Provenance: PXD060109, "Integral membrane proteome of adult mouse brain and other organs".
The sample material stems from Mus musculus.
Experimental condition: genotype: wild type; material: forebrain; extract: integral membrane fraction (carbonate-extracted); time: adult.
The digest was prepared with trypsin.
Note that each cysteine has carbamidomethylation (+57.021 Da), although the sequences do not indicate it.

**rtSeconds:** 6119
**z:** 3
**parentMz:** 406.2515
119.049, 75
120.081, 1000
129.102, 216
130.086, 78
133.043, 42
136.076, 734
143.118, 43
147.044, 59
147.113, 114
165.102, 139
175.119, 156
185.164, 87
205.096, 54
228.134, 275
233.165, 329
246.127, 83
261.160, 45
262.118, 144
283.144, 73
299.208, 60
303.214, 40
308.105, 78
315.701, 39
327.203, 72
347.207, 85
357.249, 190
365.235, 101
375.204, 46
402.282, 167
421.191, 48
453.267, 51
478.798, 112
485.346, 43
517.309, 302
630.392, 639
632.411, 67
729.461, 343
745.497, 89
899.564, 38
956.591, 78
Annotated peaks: 175.119 [y1]; 303.214 [y2]; 402.282 [y3]; 517.309 [y4]; 630.392 [y5]; 315.701 [y5^2+]; 729.461 [y6]; 365.235 [y6^2+]; 899.564 [y8]; 956.591 [y9]; 478.798 [y9^2+]; 261.160 [b2]; 375.204 [b4]; 233.165 [a2]; 347.207 [a4]; 205.096 [int FG]; 228.134 [int GGL]; 262.118 [int FGG]; 327.203 [int GGLV]; 120.081 [immonium F]
Best match: LFGGLVLDVKR (high, 99%)
Mods: none; Matched intensity: 63%; Backbone bonds with an ion: 9 of 10; Taxon: Mus musculus; Neutral mass: 1215.733 Da; Residues whose order the peaks leave open: L1-F2